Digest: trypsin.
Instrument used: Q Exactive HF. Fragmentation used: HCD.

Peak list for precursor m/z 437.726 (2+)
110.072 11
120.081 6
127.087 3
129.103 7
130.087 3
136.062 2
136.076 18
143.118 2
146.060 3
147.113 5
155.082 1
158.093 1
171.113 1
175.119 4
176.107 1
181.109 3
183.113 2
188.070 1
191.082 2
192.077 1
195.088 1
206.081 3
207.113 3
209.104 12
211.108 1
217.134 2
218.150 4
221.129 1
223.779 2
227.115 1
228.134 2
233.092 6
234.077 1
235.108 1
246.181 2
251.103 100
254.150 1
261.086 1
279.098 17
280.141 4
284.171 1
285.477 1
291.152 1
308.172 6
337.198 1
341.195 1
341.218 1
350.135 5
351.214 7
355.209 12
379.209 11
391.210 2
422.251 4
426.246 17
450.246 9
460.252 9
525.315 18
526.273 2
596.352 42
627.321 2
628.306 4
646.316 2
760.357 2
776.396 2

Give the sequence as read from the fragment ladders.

The precursor m/z of 437.726 at charge 2+ translates to a neutral mass of 873.437 Da.

y series, read from the C-terminus, starting from water plus a proton (19.018):
y1 147.113: +128.095 = K
y2 218.150: +71.037 = A
y3 355.209: +137.059 = H
y4 426.246: +71.037 = A
y5 525.315: +99.069 = V
y6 596.352: +71.037 = A
From the last y ion up to MH+: 278.09 = perhaps D + Y, or F + M, or M + M(+15.99) (order unknown)

b ions, from the N-terminus, starting at a proton (1.007):
b2 279.098: +278.091 = perhaps D + Y, or F + M, or M + M(+15.99) (order unknown)
b3 350.135: +71.037 = A

Sequence with mass gaps: <gap 278.091>AVAHAK.

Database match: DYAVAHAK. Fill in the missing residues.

278.091 Da is DY, whose residues add up to 278.090.
Whole peptide: calculated 873.434 Da, measured 873.437.

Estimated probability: 0.99
Labelled peaks: 110.072 Imm-H, 129.103 y1-18, 130.087 y1-17, 136.076 Imm-Y, 143.118 internal-AV-28, 147.113 y1, 171.113 internal-AV, 181.109 internal-AH-28, 207.113 internal-YA-28, 209.104 internal-AH, 218.150 y2, 235.108 internal-YA, 251.103 a2, 261.086 b2-18, 279.098 b2, 280.141 internal-AHA, 308.172 internal-VAH, 337.198 y3-18, 350.135 b3, 355.209 y3, 379.209 internal-AVAH, 426.246 y4, 525.315 y5, 596.352 y6